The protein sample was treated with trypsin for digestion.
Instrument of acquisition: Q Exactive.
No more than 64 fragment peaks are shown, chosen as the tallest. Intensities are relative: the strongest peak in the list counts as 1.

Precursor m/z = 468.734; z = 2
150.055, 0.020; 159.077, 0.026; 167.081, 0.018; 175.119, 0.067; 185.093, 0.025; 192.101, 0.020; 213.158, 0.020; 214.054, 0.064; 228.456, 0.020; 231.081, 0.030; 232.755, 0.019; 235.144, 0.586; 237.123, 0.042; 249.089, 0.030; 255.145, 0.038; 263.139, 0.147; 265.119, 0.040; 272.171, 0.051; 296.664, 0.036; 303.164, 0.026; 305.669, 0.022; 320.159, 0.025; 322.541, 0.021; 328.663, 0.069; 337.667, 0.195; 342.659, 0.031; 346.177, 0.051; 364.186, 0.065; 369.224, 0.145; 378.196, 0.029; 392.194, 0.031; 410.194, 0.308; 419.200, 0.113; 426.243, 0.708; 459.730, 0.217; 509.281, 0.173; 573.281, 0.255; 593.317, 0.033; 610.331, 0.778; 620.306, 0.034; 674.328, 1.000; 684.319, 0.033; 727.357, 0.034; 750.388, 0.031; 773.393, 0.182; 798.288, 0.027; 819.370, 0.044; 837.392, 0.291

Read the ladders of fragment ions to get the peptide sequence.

From precursor m/z 468.734 and charge 2+, the neutral mass comes to 935.453 Da.

y series, reading in from the C-terminus, initial value water plus a proton (19.018):
y1 175.119: +156.101 = R
y2 272.171: +97.052 = P
y3 369.224: +97.053 = P
y4 426.243: +57.019 = G
y5 573.281: +147.038 = M(+15.99)
y6 674.328: +101.047 = T
y7 837.392: +163.064 = Y
From the final y ion to the whole peptide (MH+): 99.07 = V

With a proton (1.007) as the starting point, the b ladder from the N-terminus reads:
b2 263.139: +262.132 = a gap (could be V + Y, in either order)
b3 364.186: +101.047 = T

This spectrum was matched to VYTM[Oxidation]GPPR, which has a computed mass of 935.453 Da.

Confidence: 0.99
Ions assigned:
  674.328 y6
  610.331 y6-CH4SO
  426.243 y4
  235.144 a2
  410.194 y7-H2O++
  837.392 y7
  573.281 y5
  459.730 precursor-H2O++
  337.667 y6++
  773.393 y7-CH4SO
  509.281 y5-CH4SO
  263.139 b2
  369.224 y3
  419.200 y7++
  328.663 y6-H2O++
  175.119 y1
  364.186 b3
  272.171 y2
  346.177 b3-H2O
  237.123 int(YT-CO)
  265.119 int(YT)
  255.145 y2-NH3
  249.089 int(TM[Oxidation])
  231.081 int(TM[Oxidation]-H2O)
  305.669 y6-CH4SO++